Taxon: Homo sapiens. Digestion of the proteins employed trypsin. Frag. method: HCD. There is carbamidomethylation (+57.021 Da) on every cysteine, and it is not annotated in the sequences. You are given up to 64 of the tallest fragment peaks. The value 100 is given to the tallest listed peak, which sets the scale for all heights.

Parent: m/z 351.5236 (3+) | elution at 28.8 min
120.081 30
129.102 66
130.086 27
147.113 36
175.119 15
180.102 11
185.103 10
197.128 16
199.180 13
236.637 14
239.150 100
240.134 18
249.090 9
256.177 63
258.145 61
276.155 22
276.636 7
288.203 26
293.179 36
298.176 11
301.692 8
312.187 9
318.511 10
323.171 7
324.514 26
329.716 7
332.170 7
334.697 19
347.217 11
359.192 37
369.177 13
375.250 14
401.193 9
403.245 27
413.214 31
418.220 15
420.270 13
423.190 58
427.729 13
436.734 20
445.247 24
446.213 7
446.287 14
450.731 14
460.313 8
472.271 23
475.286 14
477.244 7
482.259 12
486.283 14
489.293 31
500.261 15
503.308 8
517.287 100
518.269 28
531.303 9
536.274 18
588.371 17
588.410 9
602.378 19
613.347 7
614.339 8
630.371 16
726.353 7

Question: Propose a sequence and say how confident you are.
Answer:
1) VRFNLM(+15.99)EK: very strong, 99%

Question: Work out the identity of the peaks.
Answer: 120.081 [b2-NH3^2], 129.102 [y1-H2O], 130.086 [y1-NH3], 147.113 [y1], 239.150 [b2-NH3], 256.177 [b2], 258.145 [y2-H2O], 276.155 [y2], 359.192 [y3-CH4SO], 375.250 [a3], 403.245 [b3], 418.220 [RFN internal], 423.190 [y3], 445.247 [y7-CH4SO^2], 477.244 [y7^2], 489.293 [a4], 500.261 [b4-NH3], 517.287 [b4], 518.269 [y4-H2O], 531.303 [RFNL internal], 536.274 [y4], 602.378 [a5], 613.347 [b5-NH3], 630.371 [b5]

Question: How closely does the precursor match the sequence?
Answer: Theoretical m/z 351.5234; mass error +0.5 ppm.

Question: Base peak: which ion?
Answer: Ion: b4. m/z: 517.287. Corresponds to the first 4 residues (VRFN), charge 1+.

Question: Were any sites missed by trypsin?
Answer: Total missed: 1 (after R2).

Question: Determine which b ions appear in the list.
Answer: b2, b3, b4 and b5.